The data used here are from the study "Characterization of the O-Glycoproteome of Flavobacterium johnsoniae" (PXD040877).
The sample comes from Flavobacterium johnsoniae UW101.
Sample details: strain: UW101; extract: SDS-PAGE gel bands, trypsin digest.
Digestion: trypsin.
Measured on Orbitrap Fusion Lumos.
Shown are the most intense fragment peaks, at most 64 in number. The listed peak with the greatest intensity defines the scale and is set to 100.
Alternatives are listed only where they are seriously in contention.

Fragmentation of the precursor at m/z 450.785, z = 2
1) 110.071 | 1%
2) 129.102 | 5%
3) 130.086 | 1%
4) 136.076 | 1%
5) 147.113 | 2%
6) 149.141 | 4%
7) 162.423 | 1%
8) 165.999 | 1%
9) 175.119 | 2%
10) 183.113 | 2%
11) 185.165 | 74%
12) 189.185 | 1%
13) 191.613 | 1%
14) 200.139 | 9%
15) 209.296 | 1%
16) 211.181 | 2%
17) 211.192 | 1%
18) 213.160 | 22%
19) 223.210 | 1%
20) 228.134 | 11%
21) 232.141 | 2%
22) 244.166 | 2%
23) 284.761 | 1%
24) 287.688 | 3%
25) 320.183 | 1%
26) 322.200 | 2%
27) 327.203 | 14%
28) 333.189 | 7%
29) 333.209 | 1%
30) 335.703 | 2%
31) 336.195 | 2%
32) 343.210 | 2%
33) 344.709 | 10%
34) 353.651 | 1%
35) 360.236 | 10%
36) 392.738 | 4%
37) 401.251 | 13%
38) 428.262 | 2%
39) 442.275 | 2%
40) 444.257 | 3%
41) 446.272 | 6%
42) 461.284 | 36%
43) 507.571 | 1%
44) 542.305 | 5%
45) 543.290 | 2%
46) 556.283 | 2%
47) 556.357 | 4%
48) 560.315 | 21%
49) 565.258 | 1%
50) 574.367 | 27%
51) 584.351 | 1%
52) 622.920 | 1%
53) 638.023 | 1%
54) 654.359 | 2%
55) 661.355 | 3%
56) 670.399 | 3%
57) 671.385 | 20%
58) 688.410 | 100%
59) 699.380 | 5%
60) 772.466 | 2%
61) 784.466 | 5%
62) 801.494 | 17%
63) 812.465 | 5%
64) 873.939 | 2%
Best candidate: VLNLTGRK
Probability: 99%
Mods: none
Molecular formula: C39H73N13O11
Matched intensity: 80%
Bond coverage: 6 of 7
Protein: YD repeat protein (Fjoh_0606, A5FMC0)
Measured neutral mass: 899.555 Da
Explained peaks:
mz,ion
129.102,y(1)-H2O
130.086,y(1)-NH3
147.113,y(1)
185.165,a(2)
200.139,internal-LN-CO
213.160,b(2)
228.134,internal-LN
287.688,y(5)++
327.203,b(3)
335.703,y(6)-H2O++
336.195,y(6)-NH3++
343.210,y(3)-NH3
344.709,y(6)++
360.236,y(3)
392.738,y(7)-NH3++
401.251,y(7)++
428.262,internal-LTGR
442.275,precursor-NH3++
444.257,y(4)-NH3
461.284,y(4)
556.357,y(5)-H2O
574.367,y(5)
670.399,y(6)-H2O
671.385,y(6)-NH3
688.410,y(6)
784.466,y(7)-NH3
801.494,y(7)